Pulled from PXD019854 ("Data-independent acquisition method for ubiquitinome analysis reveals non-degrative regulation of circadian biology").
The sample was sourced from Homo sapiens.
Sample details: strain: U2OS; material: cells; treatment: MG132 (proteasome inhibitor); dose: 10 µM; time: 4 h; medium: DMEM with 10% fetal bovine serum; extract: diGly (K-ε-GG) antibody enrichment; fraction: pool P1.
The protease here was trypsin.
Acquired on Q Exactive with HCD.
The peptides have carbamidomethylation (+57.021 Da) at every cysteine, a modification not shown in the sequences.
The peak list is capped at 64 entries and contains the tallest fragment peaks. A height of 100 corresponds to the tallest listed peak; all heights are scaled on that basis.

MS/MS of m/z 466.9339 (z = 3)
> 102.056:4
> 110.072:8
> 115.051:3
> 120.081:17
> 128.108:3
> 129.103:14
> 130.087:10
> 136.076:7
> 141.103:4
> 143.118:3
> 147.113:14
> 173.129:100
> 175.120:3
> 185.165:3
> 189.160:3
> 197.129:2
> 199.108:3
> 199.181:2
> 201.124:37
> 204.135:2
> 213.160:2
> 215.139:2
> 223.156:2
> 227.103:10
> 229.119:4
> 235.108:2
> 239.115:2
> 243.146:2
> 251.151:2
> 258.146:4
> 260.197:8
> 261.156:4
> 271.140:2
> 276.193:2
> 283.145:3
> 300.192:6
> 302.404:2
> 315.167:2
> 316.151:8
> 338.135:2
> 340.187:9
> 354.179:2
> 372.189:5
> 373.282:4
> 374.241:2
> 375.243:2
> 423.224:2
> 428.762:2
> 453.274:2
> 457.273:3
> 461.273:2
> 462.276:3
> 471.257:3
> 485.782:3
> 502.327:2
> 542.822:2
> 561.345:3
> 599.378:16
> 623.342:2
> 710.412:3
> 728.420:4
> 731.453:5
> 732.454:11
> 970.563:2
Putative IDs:
#1 SLDIK(gg)EPEILK 0.99
Elemental formula: C62H107N15O21 | Theoretical neutral mass: 1397.7766 Da | Mass error: +2.3 ppm
Peak assignments:
102.056,imm E
129.103,y1-H2O
130.087,y1-NH3
147.113,y1
173.129,a2
199.108,int(EP-CO)
201.124,b2
227.103,int(EP)
229.119,int(LD)
260.197,y2
300.192,y5²⁺
316.151,b3
340.187,int(PEI)
354.179,int(K(gg)E-H2O)
372.189,int(K(gg)E)
373.282,y3
453.274,int(PEIL)
471.257,int(DIK(gg))
485.782,y7²⁺
502.327,y4
599.378,y5
710.412,y6-H2O
728.420,y6
970.563,y7